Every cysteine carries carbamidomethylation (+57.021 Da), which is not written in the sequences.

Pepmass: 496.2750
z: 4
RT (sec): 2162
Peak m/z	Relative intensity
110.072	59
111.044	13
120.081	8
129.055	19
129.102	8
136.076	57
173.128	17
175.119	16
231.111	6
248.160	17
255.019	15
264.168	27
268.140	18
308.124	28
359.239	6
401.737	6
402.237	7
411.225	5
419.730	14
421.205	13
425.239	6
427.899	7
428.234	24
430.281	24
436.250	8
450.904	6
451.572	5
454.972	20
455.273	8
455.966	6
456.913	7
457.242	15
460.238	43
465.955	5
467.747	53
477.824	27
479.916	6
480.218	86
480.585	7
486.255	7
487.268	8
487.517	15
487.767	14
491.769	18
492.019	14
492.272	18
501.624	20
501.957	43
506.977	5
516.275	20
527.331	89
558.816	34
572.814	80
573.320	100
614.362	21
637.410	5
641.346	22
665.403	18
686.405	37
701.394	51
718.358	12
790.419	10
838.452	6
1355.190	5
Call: [-17.0265]-QRPDLRANPLHSSPAALR
Estimated confidence: near certain
Modifications: cyclisation to pyroglutamate on the N-terminus | Chemical formula: C85H140N30O25 | Theoretical neutral mass: 1981.0606 Da | Mass error: +5.2 ppm | Source protein: Speriolin-like protein (SPATC1L, Q9H0A9) | Position in protein: 287-304 | Taxon: Homo sapiens | Measured neutral mass: 1981.071 Da
Ion assignments:
* 573.32 = b10++ M+1
* 527.33 = y5
* 480.22 = b4
* 572.81 = b10++
* 110.07 = immonium H
* 467.75 = b8++
* 701.39 = y7
* 264.17 = y5++
* 430.28 = y4
* 641.35 = b11++
* 614.36 = y6
* 501.62 = y14+++
* 516.28 = b9++
* 492.27 = precursor-NH3++++ M+1
* 268.14 = b2
* 491.77 = precursor-H2O++++
* 175.12 = y1
* 419.73 = y8++
* 492.02 = precursor-NH3++++
* 455.27 = int(LRAN)
* 427.90 = b11+++
* 456.91 = b12+++
* 838.45 = y8
* 359.24 = y3

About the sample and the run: The sample was obtained from Homo sapiens. Proteolysis: trypsin. The data were collected using HCD fragmentation.